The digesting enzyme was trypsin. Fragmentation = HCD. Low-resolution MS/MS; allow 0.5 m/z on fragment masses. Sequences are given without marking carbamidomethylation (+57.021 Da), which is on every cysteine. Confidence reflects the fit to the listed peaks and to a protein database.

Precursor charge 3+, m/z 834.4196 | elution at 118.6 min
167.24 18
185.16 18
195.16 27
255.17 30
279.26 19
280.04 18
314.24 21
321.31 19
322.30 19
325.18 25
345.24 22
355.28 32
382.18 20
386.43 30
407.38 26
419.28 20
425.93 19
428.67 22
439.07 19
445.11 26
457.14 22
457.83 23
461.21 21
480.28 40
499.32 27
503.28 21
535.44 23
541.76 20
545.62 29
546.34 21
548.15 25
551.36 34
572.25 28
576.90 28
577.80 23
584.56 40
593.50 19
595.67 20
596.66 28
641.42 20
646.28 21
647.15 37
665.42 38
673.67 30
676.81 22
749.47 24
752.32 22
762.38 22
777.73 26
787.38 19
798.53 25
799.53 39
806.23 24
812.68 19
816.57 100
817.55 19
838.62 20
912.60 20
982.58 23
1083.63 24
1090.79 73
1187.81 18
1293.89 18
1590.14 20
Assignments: 407.38 y3 | 535.44 y4 | 749.47 y6 | 1090.79 y9 | 647.15 y11^2+ | 752.32 y13^2+ | 572.25 b5 | 799.53 b7 | 912.60 b8 | 812.68 b15^2+ | 255.17 b2-NH3 | 982.58 b9-NH3 | 457.14 b4 or b8^2+ | 596.66 y10^2+ or b11-H2O^2+
Assignment: (ac)-TQGQDQVLSPLTTPDEVDQFLK
Certainty: 99%
Modified residues: acetylation on the N-terminus | Monoisotopic mass: 2500.2333 Da | Mass error: +1.5 ppm | Share of listed intensity explained: 25% | Backbone bonds with an ion: 10 of 21 | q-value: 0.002 | From protein: Colicin D immunity protein domain-containing protein (DR_1832, Q9RTD3) | Residues: 2-23 | Species: Deinococcus radiodurans | Residues whose order the peaks leave open: T1-D5, Q6-V7, P10-L11, P14-D15, V17-D18, F20-K22